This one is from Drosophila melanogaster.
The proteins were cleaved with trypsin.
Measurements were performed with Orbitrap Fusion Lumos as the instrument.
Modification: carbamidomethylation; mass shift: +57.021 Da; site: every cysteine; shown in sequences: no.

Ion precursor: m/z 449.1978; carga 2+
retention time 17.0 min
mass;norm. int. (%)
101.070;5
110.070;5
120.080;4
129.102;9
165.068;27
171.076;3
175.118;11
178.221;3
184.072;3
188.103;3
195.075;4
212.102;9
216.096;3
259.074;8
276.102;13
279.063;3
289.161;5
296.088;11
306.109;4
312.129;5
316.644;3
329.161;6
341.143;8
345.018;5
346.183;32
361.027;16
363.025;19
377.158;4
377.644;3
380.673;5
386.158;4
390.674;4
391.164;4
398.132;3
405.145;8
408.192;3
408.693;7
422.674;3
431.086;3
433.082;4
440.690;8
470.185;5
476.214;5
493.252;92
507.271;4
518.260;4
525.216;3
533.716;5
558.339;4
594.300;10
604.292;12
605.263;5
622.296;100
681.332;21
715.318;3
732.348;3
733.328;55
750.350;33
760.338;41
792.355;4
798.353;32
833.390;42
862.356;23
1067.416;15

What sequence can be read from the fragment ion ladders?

The precursor sits at m/z 449.1978 with charge 2+, so the neutral mass is 896.381 Da.

y series read C-terminus first; origin at water plus a proton (19.018):
y1 175.118: +156.100 = R
y2 289.161: +114.043 = N
y3 346.183: +57.022 = G
y4 493.252: +147.069 = F
y5 622.296: +129.044 = E
y6 750.350: +128.054 = Q
Step from the last y ion to MH+: 147.04 = M(+15.99)

b series, reading in from the N-terminus, initial value a proton (1.007):
b2 276.102: +275.095 = a gap that fits M(+15.99) + Q (order open)
b3 405.145: +129.043 = E

Sequence matched: M[+15.9949]QEFGNR (theoretical mass 896.381 Da).

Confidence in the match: 99%
Assigned peaks: 101.07 = imm. Q, 120.08 = imm. F, 175.12 = y1, 212.10 = b2-64, 259.07 = b2-17, 276.10 = b2, 289.16 = y2, 329.16 = y3-17, 341.14 = b3-64, 346.18 = y3, 405.15 = b3, 440.69 = p-17(2+), 493.25 = y4, 604.29 = y5-18, 605.26 = y5-17, 622.30 = y5, 732.35 = y6-18, 733.33 = y6-17, 750.35 = y6